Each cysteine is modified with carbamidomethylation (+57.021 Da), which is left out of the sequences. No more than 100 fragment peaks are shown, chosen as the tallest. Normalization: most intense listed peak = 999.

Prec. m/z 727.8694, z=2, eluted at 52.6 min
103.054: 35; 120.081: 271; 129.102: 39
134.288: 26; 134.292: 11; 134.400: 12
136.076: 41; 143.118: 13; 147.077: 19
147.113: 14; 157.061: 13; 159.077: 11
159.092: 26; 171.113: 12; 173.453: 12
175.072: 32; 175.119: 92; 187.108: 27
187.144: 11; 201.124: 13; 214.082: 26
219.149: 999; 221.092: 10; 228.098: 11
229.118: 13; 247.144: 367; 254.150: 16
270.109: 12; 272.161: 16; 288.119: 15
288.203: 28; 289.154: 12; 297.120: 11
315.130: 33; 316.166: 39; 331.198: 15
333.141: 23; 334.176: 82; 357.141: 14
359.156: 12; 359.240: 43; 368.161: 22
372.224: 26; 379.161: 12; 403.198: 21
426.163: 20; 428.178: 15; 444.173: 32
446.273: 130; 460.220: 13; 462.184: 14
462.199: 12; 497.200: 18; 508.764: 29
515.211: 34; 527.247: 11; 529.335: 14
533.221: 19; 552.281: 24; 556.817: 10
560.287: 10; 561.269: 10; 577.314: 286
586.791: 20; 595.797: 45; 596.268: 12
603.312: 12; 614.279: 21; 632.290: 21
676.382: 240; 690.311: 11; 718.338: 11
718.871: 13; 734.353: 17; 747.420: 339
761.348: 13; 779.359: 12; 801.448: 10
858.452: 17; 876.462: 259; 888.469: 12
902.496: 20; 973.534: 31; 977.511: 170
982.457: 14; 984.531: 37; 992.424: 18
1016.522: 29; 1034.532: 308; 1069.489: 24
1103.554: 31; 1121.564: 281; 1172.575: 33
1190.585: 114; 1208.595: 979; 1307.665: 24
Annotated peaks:
a2+ 219.149
y12+ 1208.595
b2+ 247.144
y7+ 747.420
y10+ 1034.532
y5+ 577.314
y11+ 1121.564
imm(F) 120.081
y8+ 876.462
y6+ 676.382
y9+ 977.511
y4+ 446.273
y12-H2O+ 1190.585
y1+ 175.119
b3+ 334.176
y12-H2O++ 595.797
y3+ 359.240
b3-H2O+ 316.166
internal-SS 175.072
y11-H2O+ 1103.554
y10-H2O+ 1016.522
y10-H2O++ 508.764
y2+ 288.203
internal-VS 187.108
y11-H2O++ 552.281
y13+ 1307.665
internal-SSGT 333.141
b4-H2O+ 403.198
internal-SS-CO 147.077
y8-H2O+ 858.452
internal-SAI-H2O 254.150
internal-SAI 272.161
internal-GTE 288.119
b8-H2O+ 761.348
prec-H2O++ 718.871
internal-SS-H2O 157.061
b5-H2O+ 460.220
internal-AV-CO 143.118
internal-GTE-H2O 270.109
b8+ 779.359
internal-AV 171.113
internal-GTEA 359.156
b7-H2O+ 690.311
internal-GT 159.077
b6-H2O+ 561.269
y5-NH3+ 560.287
Plausible peptides:
#1 FVSSGTEAVMSAIR (almost certain)
Mods: none
Mass error: +0.5 ppm
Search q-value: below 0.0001
From protein: Glutamate-1-semialdehyde 2,1-aminomutase (hemL, A0AA86ALB2)
Location: 113-126
Neutral mass: 1453.724 Da

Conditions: The study covers Sulfurospirillum multivorans and Sulfurospirillum cavolei NBRC 109482. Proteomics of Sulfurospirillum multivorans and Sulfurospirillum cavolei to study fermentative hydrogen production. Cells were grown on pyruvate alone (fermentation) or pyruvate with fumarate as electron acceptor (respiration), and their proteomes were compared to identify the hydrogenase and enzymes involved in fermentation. Sample conditions: material: cells; extract: crude extract, short SDS gel cleanup. The enzyme used for digestion was trypsin. Instrument used: Orbitrap Fusion. Fragmentation used: HCD.